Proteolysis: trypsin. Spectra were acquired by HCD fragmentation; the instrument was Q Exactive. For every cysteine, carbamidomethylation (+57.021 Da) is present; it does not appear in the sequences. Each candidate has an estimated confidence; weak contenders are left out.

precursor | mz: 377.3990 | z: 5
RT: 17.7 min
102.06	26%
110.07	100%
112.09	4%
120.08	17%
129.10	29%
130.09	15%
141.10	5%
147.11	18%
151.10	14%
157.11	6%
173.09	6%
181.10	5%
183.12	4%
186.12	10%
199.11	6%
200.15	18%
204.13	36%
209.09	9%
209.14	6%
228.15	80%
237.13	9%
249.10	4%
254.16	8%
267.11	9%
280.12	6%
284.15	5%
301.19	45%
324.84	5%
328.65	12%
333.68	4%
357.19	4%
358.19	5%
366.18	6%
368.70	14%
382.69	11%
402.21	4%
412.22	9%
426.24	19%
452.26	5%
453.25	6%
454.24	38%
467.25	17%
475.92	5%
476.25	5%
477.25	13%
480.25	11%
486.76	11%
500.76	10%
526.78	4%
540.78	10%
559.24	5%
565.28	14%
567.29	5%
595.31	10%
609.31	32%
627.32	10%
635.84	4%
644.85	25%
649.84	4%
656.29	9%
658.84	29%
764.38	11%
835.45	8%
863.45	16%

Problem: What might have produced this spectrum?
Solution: RAPEPRPEFHVHEPGK
Assignment confidence: 0.99
Alternatives: -

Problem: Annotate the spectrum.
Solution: 102.06 imm. E, 110.07 imm. H, 112.09 imm. R-NH3, 120.08 imm. F, 129.10 y1-H2O, 130.09 y1-NH3, 147.11 y1, 151.10 y3++, 186.12 y2-H2O, 200.15 a2, 204.13 y2, 209.14 internal HV-CO, 228.15 b2, 237.13 internal HV, 249.10 internal HE-H2O, 254.16 internal PR, 267.11 internal HE, 284.15 y5++, 301.19 y3, 333.68 y6++, 366.18 internal VHE, 402.21 y7++, 412.22 y4-H2O, 426.24 a4, 454.24 b4, 467.25 b8++, 477.25 y12+++, 480.25 internal PEPR, 540.78 b9++, 567.29 y5, 609.31 b10++, 627.32 internal PRPEF, 649.84 b11-H2O++, 658.84 b11++, 764.38 internal PRPEFH